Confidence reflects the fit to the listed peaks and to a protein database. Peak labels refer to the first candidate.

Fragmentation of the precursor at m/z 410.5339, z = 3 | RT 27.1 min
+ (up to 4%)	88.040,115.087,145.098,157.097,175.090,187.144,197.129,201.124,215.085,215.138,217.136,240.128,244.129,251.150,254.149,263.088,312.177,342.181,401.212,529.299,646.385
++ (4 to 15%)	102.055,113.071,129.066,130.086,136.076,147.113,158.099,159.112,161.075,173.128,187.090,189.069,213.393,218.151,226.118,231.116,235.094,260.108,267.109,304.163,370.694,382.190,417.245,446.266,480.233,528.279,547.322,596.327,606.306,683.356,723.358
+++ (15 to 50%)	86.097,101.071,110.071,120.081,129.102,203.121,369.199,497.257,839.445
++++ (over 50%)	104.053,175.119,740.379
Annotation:
175.119  y1 +R
312.177  y2 +H
369.199  y3 +G
497.257  y4 +Q
596.327  y5 +V
683.356  y6 +S
342.181  y6^2+
740.379  y7 +G
370.694  y7^2+
839.445  y8 +V
129.066  b2 +AG
260.108  b3 +M
480.233  y4-NH3
723.358  y7-NH3
101.071  a2
129.102  VG-CO internal
157.097  VG internal
161.075  GM-CO internal
189.069  GM internal
203.121  MV-CO internal
226.118  VGS-H2O internal
231.116  MV internal
235.094  MM-CO internal
244.129  VGS internal
263.088  MM internal
104.053  imm M
110.071  imm H
Putative IDs: {"AGMMVGSVQGHR": 0.99}
Formula: C49H84N18O15S2; Matched intensity: 65%; Backbone bonds with an ion: 10 of 11; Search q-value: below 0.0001; Protein's organism: Dreissena polymorpha

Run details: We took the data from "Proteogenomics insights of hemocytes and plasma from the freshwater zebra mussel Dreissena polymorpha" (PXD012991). Species of origin: Dreissena polymorpha. Proteins were digested with trypsin. Measured on Q Exactive.